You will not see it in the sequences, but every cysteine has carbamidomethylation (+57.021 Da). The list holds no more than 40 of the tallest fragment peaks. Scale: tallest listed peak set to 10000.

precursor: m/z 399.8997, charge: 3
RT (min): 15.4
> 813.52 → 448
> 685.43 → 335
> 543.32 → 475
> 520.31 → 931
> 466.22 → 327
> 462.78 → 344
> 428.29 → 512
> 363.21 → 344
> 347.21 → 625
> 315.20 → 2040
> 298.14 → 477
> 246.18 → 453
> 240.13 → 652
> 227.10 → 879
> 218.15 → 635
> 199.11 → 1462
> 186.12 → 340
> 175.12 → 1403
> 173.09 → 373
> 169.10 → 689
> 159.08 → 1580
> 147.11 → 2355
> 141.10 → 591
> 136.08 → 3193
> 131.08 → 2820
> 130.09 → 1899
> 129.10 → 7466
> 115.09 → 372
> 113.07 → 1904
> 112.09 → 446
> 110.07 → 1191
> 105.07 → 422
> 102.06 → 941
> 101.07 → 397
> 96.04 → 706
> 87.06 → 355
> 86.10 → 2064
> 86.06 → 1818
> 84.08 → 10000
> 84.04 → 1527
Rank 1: GTPEKEKLPAK
Conf.: 99%
Mods: none; Precursor error: +0.7 ppm; Intensity explained: 65%; Bond coverage: 7 of 10; Source protein: Sorbin and SH3 domain-containing protein 2 (SORBS2, O94875); Protein positions: 859-869; Taxon: Homo sapiens; Precursor neutral mass: 1196.677 Da; Residues the ladder does not order: G1-T2, P3-E4, E6-K7
Peak identities:
* 84.04 = imm. E-H2O
* 84.08 = imm. K-NH3
* 86.10 = imm. L/I
* 102.06 = imm. E
* 129.10 = y1-H2O
* 130.09 = y1-NH3
* 131.08 = a2
* 147.11 = y1
* 159.08 = b2
* 218.15 = y2
* 315.20 = y3
* 347.21 = y9^3+
* 428.29 = y4
* 462.78 = y8-H2O^2+
* 520.31 = y9^2+
* 685.43 = y6
* 813.52 = y7

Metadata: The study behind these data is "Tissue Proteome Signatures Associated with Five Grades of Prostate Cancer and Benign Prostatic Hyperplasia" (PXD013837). The sample analysed here came from Homo sapiens. Recorded for this sample: material: prostate tissue; clinical group: benign prostatic hyperplasia. The proteins were cleaved with trypsin. Tandem mass spectra were obtained on Q Exactive by means of HCD fragmentation.